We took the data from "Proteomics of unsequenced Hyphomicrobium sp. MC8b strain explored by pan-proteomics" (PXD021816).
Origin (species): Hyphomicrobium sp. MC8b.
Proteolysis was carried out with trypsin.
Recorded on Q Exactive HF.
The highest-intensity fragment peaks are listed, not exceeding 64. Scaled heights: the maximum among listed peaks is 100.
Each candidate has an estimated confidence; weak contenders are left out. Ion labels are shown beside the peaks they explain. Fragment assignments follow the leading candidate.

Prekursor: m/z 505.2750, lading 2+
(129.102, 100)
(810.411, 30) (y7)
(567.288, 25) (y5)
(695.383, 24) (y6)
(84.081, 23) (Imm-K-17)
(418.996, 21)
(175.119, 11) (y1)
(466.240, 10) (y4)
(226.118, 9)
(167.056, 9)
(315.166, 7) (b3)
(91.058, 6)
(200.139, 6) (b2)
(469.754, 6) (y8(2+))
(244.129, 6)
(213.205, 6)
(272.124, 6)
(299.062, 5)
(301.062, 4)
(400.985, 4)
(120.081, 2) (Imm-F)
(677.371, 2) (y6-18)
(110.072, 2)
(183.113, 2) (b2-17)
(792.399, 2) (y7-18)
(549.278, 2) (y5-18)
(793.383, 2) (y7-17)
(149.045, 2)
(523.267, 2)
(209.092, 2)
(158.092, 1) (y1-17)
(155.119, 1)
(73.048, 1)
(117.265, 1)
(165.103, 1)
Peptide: AKDKTSGFR
ID confidence: high
Calculated mass: 1008.5352 Da; Share of listed intensity explained: 45%; Bond coverage: 6 of 8; Neutral mass: 1008.535 Da; Order not fixed by the main ion series: S6-F8